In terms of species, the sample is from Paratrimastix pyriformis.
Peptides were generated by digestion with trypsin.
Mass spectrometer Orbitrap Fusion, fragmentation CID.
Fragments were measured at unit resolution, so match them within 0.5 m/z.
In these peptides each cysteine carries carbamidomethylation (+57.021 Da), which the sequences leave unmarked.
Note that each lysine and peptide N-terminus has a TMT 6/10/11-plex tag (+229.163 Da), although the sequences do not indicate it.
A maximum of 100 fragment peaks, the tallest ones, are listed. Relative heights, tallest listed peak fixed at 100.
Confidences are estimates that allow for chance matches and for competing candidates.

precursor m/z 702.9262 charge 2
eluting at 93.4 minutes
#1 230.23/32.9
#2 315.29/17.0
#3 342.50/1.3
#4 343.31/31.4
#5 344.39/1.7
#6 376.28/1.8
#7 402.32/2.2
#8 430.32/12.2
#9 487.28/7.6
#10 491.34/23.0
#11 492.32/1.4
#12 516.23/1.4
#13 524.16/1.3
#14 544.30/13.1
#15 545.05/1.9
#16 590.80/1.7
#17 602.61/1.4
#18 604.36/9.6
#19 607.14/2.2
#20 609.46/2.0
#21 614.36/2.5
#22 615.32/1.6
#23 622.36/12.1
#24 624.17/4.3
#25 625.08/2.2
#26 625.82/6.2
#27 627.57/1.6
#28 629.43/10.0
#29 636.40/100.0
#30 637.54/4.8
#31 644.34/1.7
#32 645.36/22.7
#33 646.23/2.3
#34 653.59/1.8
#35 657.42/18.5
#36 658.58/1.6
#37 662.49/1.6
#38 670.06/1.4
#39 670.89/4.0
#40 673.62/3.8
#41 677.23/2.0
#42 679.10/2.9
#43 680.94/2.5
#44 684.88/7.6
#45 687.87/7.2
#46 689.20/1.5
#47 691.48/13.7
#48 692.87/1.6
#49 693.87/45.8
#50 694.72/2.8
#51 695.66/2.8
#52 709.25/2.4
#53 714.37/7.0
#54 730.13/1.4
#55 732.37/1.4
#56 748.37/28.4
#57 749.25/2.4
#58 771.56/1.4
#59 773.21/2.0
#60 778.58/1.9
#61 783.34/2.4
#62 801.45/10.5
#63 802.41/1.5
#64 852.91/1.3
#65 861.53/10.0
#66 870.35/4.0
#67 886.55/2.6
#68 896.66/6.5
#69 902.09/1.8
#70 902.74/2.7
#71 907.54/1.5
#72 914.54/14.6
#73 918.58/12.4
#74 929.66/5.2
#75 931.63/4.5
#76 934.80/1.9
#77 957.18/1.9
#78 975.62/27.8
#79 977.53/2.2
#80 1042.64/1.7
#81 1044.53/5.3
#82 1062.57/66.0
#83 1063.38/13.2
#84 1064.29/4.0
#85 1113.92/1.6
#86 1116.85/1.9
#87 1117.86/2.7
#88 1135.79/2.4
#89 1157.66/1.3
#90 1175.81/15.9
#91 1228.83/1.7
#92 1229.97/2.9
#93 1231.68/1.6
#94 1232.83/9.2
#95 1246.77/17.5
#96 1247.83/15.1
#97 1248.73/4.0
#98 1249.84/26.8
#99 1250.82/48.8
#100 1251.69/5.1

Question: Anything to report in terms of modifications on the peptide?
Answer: None.

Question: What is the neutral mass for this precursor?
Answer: Computed: 1403.838 Da. Method: (m/z − 1.00728) × 2.

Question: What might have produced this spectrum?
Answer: {"ISGGLGSIKD": "99%"}

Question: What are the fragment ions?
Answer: a1 at 315.29, b1 at 343.31, a2 at 402.32, b2 at 430.32, b3 at 487.28, y2 at 491.34, y2 13C at 492.32, b4 at 544.30, y3 at 604.36, a5 at 629.43, b9^2+ at 636.40, b5 at 657.42, b5 13C at 658.58, y4 at 691.48, p-18^2+ at 693.87, b6 at 714.37, y5 at 748.37, y5 13C at 749.25, b7 at 801.45, b7 13C at 802.41, y6 at 861.53, a8 at 886.55, b8-18 at 896.66, b8 at 914.54, y7 at 918.58, y8 at 975.62, y9-18 at 1044.53, y9 at 1062.57, y9 13C at 1063.38

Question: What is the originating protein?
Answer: 60S ribosomal protein L8-3 (PAPYR_2809, A0ABQ8UP62), residues 739 to 748.

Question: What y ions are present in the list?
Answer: y2, y3, y4, y5, y6, y7, y8 and y9.